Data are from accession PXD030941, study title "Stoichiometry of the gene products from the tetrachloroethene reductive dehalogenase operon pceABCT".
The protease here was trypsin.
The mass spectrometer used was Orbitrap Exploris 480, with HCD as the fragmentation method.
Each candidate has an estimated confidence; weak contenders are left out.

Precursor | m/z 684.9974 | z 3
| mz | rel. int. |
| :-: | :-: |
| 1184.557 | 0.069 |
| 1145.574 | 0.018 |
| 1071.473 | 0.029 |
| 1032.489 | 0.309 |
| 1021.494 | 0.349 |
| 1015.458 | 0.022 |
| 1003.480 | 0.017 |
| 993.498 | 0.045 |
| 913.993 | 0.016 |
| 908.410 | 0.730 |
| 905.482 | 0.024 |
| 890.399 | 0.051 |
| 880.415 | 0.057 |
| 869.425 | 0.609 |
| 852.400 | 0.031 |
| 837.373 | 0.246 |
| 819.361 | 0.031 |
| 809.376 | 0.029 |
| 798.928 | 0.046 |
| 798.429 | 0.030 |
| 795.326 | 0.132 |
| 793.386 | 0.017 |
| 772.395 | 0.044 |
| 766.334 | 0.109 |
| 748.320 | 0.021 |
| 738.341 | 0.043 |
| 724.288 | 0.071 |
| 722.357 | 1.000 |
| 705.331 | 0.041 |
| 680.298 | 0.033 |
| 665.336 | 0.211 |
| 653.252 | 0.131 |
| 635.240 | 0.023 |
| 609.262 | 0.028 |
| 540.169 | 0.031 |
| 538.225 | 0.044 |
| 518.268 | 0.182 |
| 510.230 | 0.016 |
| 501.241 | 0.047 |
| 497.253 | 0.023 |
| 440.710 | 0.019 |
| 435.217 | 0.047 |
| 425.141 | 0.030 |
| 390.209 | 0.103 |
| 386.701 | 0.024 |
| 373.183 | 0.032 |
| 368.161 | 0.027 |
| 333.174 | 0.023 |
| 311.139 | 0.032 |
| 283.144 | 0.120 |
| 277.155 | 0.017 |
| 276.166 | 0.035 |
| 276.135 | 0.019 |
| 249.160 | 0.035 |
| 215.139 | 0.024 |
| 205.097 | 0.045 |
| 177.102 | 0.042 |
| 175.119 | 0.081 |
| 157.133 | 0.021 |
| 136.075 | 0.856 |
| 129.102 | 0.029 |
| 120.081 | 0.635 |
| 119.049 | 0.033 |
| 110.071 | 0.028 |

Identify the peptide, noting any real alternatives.
IDGDHDLAAIYFGFQNTR [high]

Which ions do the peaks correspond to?
ion	m/z
y6	722.357
Imm-Y	136.075
b9	908.410
Imm-F	120.081
y7	869.425
b10	1021.494
y8	1032.489
b8	837.373
y5	665.336
y4	518.268
b6	653.252
internal-YF-CO	283.144
b7	766.334
y3	390.209
y1	175.119
b11	1184.557
b16-H2O++	880.415
b9-H2O	890.399
y7++	435.217
y4-NH3	501.241
a10	993.498
internal-FG	205.097
b5	538.225
a7	738.341
internal-FG-CO	177.102
y6-NH3	705.331
internal-IY-CO	249.160
y2	276.166
y3-NH3	373.183
internal-YF	311.139
y7-NH3	852.400
b8-H2O	819.361
internal-DGDH	425.141
a8	809.376
Imm-H	110.071
internal-YFG	368.161
b6-H2O	635.240
y5++	333.174
y8-NH3	1015.458
b7-H2O	748.320
internal-FQ	276.135
y9	1145.574
b10-H2O	1003.480
internal-IY	277.155
a5	510.230

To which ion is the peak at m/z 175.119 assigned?
The peak at m/z 175.119 is y1: the last residue (R), charge 1+.